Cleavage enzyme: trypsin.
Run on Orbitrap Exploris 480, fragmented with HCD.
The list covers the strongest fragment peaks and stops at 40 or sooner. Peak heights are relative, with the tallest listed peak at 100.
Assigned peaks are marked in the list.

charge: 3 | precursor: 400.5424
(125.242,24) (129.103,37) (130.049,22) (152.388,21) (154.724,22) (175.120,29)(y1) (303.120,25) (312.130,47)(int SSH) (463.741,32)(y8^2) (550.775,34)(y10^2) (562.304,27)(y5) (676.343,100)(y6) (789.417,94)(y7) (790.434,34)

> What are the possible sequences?
1. VSSHLNSNSVR - 99%